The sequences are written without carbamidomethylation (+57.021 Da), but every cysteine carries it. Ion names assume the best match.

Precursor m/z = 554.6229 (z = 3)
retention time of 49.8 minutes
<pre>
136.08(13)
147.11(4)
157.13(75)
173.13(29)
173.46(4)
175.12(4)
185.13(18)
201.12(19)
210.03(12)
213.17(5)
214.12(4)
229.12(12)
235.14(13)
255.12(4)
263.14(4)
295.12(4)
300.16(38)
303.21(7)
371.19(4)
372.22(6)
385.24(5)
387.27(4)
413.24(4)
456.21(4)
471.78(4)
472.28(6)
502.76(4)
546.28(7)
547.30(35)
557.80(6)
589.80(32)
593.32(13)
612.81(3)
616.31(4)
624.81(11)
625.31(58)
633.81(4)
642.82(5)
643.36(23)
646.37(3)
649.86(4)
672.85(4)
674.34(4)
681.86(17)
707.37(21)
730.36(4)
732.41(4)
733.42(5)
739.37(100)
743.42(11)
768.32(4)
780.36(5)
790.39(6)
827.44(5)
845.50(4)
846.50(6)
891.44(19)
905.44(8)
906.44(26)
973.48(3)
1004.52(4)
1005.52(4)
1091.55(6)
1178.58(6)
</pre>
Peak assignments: y1 +K (147.11); y2 +R (303.21); y5 +PQD (643.36); y6 +M(+15.99) (790.39); y7 +T (891.44); y8 +I (1004.52); y8++ (502.76); y9 +S (1091.55); y9++ (546.28); y10 +S (1178.58); y10++ (589.80); y11++ +A (625.31); y12++ +I (681.86); y13++ +D (739.37); b2 +AI (185.13); b3 +D (300.16); b4 +I (413.24); y7-CH4SO (827.44); y10-CH4SO++ (557.80); y11-CH4SO++ (593.32); y11-H2O++ (616.31); y12-CH4SO++ (649.86); y12-H2O++ (672.85); y13-CH4SO++ (707.37); y13-H2O++ (730.36); a2 (157.13); a4 (385.24); int. SI-CO (173.13); int. SI (201.12); int. ID (229.12); y8 isotope (1005.52)
Best hit: AIDIASSITM(+15.99)PQDRK (confidence 99%)
Intensity explained: 70%
Cleavages seen: 11 of 14
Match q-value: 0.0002
Precursor neutral mass: 1660.847 Da

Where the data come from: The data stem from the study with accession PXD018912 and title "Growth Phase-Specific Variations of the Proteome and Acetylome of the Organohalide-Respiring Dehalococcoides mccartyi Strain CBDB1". This one is from Dehalococcoides mccartyi CBDB1. Sample conditions: strain: CBDB1; material: cells; medium: carbonate-buffered synthetic medium with acetate, hydrogen and 1,2,3-trichlorobenzene. The digest was prepared with trypsin.